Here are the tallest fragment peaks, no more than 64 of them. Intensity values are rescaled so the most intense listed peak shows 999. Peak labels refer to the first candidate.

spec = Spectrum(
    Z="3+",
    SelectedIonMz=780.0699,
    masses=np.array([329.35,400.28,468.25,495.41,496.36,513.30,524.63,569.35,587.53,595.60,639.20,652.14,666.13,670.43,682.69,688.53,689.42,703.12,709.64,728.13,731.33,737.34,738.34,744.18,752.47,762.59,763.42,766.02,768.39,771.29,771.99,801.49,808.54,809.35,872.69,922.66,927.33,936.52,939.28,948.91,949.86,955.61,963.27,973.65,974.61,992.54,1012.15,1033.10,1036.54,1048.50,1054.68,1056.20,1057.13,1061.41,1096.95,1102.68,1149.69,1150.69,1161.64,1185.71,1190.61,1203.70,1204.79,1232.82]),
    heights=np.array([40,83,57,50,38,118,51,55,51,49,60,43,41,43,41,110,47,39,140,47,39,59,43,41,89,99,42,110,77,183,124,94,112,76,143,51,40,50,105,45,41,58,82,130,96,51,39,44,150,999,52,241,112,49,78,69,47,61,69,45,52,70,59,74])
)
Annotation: 1056.20 y19++, 1036.54 y9, 872.69 y16-H2O++, 709.64 b13++, 808.54 y7, 766.02 b14++, 939.28 y17++, 801.49 b15++, 809.35 y7 iso1, 737.34 y6, 1061.41 b10, 1149.69 y10
Potential peptides:
1. INYADDKGIAQIDLAQDAIYK (99%)
Formula: C104H164N26O35
Theoretical neutral mass: 2337.1852 Da
Cleavages seen: 8 of 20
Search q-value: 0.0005
Observed mass: 2337.188 Da
Stretches of unproven order: I1-N2, Y3-A4, D5-A10, Q16-K21

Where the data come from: Species listed for the study: Bathymodiolus thermophilus and Bathymodiolus azoricus. Sample details: material: gill tissue. Digestion: trypsin. Fragment tolerance: 0.5 m/z.